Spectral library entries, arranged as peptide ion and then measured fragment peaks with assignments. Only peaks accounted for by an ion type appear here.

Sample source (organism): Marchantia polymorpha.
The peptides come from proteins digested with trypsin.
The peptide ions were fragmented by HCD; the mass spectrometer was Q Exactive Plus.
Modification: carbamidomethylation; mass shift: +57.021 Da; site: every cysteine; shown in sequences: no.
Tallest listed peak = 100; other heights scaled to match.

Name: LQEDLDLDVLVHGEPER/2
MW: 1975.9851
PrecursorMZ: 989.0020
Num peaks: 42
102.055 6 immonium E
175.118 19 y1
225.122 20 b2-17
227.102 5 int EP
242.149 64 b2
258.108 7 int QE
354.165 8 b3-17
358.162 5 int EDL
371.191 11 b3
373.135 7 int QED
401.213 53 y3
469.191 7 b4-17
473.186 7 int EDLD
486.217 25 b4
530.254 8 y4
587.276 63 y5
599.299 9 b5
632.335 6 y11^2+
714.327 21 b6
724.334 100 y6
746.389 11 y13^2+
803.906 7 y14^2+
823.402 44 y7
827.408 7 b7
868.426 20 y15^2+
923.949 9 y16-17^2+
936.486 39 y8
942.435 12 b8
979.992 10 p-18^2+
980.489 15 p-17^2+
1035.556 33 y9
1041.501 11 b9
1150.580 43 y10
1154.591 8 b10
1253.657 5 b11
1263.666 37 y11
1378.689 40 y12
1390.717 13 b12
1491.776 13 y13
1576.782 9 b14
1606.803 16 y14
1735.833 21 y15
Conf.: very high, 99%

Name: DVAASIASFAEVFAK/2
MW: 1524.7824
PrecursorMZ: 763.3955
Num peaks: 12
120.080 100 immonium F
129.102 36 y1-18
130.086 62 y1-17
147.113 73 y1
187.106 57 a2
215.102 97 b2
230.114 28 int AAS
286.139 99 b3
365.218 37 y3
898.462 79 y8
969.494 84 y9
1169.622 40 y11
Conf.: very high, 99%

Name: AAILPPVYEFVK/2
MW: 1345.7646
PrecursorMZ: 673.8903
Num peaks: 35
115.087 2 a2
120.081 13 immonium F
129.102 3 y1-18
130.087 3 y1-17
136.076 2 immonium Y
143.081 8 b2
147.113 6 y1
183.150 3 int LP-28
185.129 2 int AI
197.130 2 int PV
199.181 4 int IL-28
211.144 17 int LP
227.175 2 int IL
228.171 3 a3
256.165 73 b3
277.120 2 int EF
294.180 6 int PPV
298.213 2 int AIL
324.228 2 int ILP
341.255 6 a4
369.251 5 b4
393.250 2 y3
441.244 6 y7^2+
457.247 3 int PPVY
489.768 53 y8^2+
522.292 3 y4
586.287 7 int PPVYE
685.353 5 y5
733.356 8 int PPVYEF
735.370 2 int PVYEFV
784.420 3 y6
881.475 18 y7
960.518 3 y8-18
978.529 100 y8
1091.617 10 y9
Conf.: very high, 99%

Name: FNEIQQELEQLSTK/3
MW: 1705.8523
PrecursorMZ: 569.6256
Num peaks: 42
101.071 62 immonium Q
102.055 59 immonium E
120.081 89 immonium F
129.102 29 y1-18
130.086 14 y1-17
147.113 39 y1
173.129 23 int LS-28
201.122 22 int LS
215.139 15 int EI-28
225.122 12 int EI-18
240.098 35 int QE-18
242.149 8 int IQ
243.134 19 int EI
244.093 16 int NE
245.093 10 b2-17
248.160 22 y2
257.124 10 int QQ
258.108 35 int QE
262.119 51 b2
335.193 53 y3
353.183 13 int EIQ-18
357.175 16 int NEI
371.190 23 int EIQ
374.133 14 b3-17
391.160 97 b3
448.275 33 y4
476.250 8 a4
487.215 10 b4-17
504.245 42 b4
529.277 16 y9-18^2+
558.327 8 y5-18
559.308 22 y5-17
576.336 37 y5
632.302 18 b5
687.361 21 y6-18
705.375 100 y6
760.361 9 b6
818.461 59 y7
872.373 10 b7-17
889.398 13 b7
947.506 27 y8
1058.528 9 y9-17
Conf.: very high, 99%

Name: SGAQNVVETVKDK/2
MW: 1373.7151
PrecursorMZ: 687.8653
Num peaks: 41
101.071 21 immonium Q
129.066 5 int GA
129.102 26 y1-18
130.086 8 y1-17
145.060 33 b2
147.113 13 y1
186.124 5 int NV-28
200.102 20 int AQ
214.118 5 int NV
216.097 32 b3
243.109 8 int QN
244.129 5 y2-18
262.139 28 y2
316.160 5 a4
344.155 21 b4
372.226 4 y3-18
390.234 28 y3
441.172 25 b5-17
458.198 14 b5
489.303 7 y4
540.242 17 b6-17
557.265 25 b6
571.310 18 y10-18^2+
571.808 30 y10-17^2+
580.320 11 y10^2+
590.347 21 y5
615.839 13 y11^2+
639.305 5 b7-17
644.346 8 y12^2+
656.337 5 b7
678.858 5 p-18^2+
679.349 16 p-17^2+
701.377 8 y6-18
719.390 30 y6
800.455 7 y7-18
818.459 100 y7
917.530 35 y8
1014.536 8 y9-17
1031.570 58 y9
1159.617 7 y10
1228.620 6 b12
Conf.: very high, 99%

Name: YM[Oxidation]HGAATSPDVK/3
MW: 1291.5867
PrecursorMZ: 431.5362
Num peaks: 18
110.072 14 immonium H
129.102 100 y1-18
130.086 22 y1-17
136.076 56 immonium Y
147.113 53 y1
228.171 7 y2-18
229.634 21 y4^2+
246.181 76 y2
300.118 14 int SPD
312.154 12 int PDV
331.161 9 int AATS
361.205 8 y3
458.261 51 y4
545.293 28 y5
576.222 18 b5
583.262 8 b6-64
646.337 19 y6
647.257 14 b6
Conf.: very high, 99%